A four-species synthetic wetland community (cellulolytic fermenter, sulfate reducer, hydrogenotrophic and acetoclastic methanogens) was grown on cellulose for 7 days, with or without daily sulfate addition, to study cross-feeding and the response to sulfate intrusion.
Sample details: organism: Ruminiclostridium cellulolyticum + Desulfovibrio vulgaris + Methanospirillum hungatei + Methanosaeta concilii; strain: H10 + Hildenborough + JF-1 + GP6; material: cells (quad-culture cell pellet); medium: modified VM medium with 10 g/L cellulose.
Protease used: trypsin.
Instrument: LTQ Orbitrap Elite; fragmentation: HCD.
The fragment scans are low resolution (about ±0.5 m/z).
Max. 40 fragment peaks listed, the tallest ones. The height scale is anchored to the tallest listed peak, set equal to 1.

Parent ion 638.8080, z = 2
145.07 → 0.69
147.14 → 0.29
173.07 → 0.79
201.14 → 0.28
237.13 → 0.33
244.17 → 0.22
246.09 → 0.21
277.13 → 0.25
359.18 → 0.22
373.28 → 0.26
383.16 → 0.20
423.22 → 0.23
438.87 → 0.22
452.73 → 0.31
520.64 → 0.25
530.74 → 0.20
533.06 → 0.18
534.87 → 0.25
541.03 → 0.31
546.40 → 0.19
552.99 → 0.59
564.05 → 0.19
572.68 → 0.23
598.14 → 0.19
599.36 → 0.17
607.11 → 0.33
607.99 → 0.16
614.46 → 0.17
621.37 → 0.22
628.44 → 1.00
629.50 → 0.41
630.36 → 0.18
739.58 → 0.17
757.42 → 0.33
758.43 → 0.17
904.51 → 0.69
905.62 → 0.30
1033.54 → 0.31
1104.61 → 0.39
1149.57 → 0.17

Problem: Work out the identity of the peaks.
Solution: 628.44 -> y6, 173.07 -> b2, 904.51 -> y8, 145.07 -> a2, 552.99 -> y10++, 629.50 -> y6 iso1, 1104.61 -> y10, 757.42 -> y7, 452.73 -> y8++, 1033.54 -> y9, 905.62 -> y8 iso1, 147.14 -> y1, 373.28 -> b4, 244.17 -> b3, 359.18 -> y3, 246.09 -> y2, 758.43 -> y7 iso1

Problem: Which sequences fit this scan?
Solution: TAAEM(+15.99)EPGDIVK, probability 99%

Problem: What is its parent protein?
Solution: SpoVT/AbrB domain protein (Ccel_2785, B8I7L2, Ruminiclostridium cellulolyticum), residues 25 to 36.